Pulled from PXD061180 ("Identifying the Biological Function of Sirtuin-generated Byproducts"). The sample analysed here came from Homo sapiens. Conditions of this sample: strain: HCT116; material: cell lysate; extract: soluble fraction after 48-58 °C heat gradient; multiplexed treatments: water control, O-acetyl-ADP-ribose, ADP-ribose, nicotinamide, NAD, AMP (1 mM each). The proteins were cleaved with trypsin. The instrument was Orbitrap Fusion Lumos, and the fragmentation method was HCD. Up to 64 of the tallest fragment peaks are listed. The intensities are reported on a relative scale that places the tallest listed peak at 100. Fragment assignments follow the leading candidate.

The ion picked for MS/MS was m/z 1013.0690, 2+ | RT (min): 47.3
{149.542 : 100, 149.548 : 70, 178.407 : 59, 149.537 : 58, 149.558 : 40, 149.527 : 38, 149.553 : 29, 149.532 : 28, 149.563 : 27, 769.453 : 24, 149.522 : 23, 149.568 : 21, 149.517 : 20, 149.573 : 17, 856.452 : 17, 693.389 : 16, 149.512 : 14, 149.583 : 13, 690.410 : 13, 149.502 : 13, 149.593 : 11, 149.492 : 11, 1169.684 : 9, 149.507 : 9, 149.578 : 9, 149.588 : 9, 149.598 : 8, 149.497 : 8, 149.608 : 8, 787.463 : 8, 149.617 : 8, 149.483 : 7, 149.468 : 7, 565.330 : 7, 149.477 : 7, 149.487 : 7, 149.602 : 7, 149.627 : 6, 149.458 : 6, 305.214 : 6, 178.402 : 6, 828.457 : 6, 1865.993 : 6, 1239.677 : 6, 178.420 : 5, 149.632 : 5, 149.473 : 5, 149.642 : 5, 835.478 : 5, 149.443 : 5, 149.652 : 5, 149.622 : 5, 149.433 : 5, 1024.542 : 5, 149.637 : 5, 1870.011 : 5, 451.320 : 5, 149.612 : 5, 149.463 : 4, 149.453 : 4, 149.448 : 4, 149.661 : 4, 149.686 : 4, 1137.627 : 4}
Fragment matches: 451.320 [y1] | 690.410 [y3] | 787.463 [y4] | 1169.684 [y8] | 565.330 [b2] | 693.389 [b3] | 856.452 [b4] | 1024.542 [b6] | 1137.627 [b7] | 769.453 [y4-18] | 828.457 [a4] | 305.214 [intact tag]
Suggested sequence: (+304.21)-PYQYPALTPE(-18.01)QK(+304.21)
Certainty: 40%